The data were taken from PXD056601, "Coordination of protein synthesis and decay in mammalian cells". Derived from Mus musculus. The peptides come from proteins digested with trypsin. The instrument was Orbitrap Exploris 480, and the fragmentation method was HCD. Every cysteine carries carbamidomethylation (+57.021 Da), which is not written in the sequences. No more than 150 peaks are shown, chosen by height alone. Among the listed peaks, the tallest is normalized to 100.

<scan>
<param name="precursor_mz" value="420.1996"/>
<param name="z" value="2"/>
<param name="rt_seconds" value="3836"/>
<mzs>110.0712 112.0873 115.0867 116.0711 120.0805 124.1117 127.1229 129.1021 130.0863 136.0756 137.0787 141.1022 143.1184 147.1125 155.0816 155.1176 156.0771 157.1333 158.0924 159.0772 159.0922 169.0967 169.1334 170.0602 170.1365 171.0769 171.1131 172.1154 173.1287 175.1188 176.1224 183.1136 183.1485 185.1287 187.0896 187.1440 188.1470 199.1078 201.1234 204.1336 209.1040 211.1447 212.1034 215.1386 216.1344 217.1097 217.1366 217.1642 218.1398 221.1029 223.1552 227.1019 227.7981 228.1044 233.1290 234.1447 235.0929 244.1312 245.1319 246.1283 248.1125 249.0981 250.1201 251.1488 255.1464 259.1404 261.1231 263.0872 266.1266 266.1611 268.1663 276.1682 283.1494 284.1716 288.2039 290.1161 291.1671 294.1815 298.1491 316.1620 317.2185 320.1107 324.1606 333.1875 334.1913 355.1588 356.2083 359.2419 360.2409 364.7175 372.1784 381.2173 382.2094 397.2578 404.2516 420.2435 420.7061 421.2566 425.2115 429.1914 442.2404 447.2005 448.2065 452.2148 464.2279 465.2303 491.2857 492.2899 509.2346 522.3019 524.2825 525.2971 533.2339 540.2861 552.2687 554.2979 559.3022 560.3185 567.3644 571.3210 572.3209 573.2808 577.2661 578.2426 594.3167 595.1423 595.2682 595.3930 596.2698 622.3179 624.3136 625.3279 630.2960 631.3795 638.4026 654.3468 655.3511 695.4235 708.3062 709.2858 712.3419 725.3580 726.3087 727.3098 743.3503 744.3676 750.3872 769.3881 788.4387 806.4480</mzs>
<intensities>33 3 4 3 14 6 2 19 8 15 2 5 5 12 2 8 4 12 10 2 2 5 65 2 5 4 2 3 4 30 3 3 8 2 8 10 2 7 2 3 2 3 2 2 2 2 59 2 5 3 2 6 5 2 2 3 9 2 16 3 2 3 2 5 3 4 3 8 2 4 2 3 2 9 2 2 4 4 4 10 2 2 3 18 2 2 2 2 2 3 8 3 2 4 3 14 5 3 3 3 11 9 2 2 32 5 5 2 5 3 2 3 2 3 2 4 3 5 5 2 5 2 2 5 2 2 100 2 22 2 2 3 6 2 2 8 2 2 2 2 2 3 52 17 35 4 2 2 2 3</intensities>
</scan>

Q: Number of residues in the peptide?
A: The peptide has 7 residues.

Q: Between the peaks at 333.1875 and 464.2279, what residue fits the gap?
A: Spacing 131.0404 -> methionine (M), residue mass 131.0405.

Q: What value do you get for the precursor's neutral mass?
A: Neutral mass = 2 × (m/z − 1.00728) = 838.385 Da.

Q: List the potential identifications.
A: IMMMGTR
Estimated confidence: high

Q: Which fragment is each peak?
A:
m/z 112.09: imm R-NH3
m/z 158.09: y(1)-NH3
m/z 175.12: y(1)
m/z 176.12: y(1) isotope
m/z 217.14: a(2)
m/z 218.14: a(2) isotope
m/z 245.13: b(2)
m/z 259.14: y(2)-NH3
m/z 276.17: y(2)
m/z 290.12: internal MGT
m/z 316.16: y(3)-NH3
m/z 320.11: internal MMG
m/z 333.19: y(3)
m/z 334.19: y(3) isotope
m/z 447.20: y(4)-NH3
m/z 448.21: y(4)-NH3 isotope
m/z 464.23: y(4)
m/z 465.23: y(4) isotope
m/z 578.24: y(5)-NH3
m/z 595.27: y(5)
m/z 596.27: y(5) isotope
m/z 709.29: y(6)-NH3
m/z 726.31: y(6)
m/z 727.31: y(6) isotope
Likely also present: ALYSLGSK [z=2] - y(1) 147.11, b(2) 185.13, y(2) 234.14, y(3) 291.17, y(4) 404.25, y(5) 491.29, y(6) 654.35